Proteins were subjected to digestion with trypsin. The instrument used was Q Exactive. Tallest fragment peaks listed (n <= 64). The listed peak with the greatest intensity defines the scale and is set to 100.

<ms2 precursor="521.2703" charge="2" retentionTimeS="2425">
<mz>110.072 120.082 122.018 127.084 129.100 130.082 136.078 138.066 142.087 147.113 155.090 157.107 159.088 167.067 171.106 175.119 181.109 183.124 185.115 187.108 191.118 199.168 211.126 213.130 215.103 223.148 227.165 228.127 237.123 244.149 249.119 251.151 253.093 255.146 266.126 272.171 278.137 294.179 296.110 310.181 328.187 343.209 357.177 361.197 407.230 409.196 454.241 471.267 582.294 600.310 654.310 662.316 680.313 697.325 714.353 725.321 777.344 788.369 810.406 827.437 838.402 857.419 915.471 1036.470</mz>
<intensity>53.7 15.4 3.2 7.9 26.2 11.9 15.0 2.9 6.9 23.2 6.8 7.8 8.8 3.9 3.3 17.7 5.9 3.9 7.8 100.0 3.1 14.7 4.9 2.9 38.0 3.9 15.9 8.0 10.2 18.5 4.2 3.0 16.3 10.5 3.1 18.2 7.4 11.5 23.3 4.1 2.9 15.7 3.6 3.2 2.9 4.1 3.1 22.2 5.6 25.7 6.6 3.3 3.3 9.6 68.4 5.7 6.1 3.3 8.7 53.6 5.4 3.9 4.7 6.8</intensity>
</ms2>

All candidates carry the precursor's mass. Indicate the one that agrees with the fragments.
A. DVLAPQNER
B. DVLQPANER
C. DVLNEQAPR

Select C (DVLNEQAPR).

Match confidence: 99%
Peak annotations:
157.11	y1-18
175.12	y1
187.11	a2
215.10	b2
255.15	y2-17
272.17	y2
328.19	b3
343.21	y3
357.18	internal LNE
454.24	y4-17
471.27	y4
582.29	y5-18
600.31	y5
697.33	y6-17
714.35	y6
810.41	y7-17
827.44	y7